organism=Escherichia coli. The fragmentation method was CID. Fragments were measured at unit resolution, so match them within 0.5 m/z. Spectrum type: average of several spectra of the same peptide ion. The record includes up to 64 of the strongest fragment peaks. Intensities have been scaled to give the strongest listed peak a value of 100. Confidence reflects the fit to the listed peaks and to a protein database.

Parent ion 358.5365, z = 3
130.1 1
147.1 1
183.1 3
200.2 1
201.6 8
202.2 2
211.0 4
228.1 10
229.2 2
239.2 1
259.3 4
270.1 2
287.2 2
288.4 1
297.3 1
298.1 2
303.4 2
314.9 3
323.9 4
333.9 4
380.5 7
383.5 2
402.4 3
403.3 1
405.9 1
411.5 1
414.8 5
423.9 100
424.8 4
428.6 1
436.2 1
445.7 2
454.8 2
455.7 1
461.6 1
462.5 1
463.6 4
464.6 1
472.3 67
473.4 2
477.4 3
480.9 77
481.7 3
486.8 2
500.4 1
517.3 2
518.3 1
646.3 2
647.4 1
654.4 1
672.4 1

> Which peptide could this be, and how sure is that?
LNSLEDVRK (0.99)

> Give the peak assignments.
201.6	y3++
211.0	b2-NH3
228.1	b2
259.3	y4++
323.9	y5++
402.4	y3
414.8	y7-H2O++
423.9	y7++
480.9	y8++
517.3	y4
646.3	y5
647.4	y5 isotope

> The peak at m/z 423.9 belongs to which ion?
mz=423.9; ion=y7++; description=the last 7 residues (SLEDVRK), charge 2+

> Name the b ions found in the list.
b2.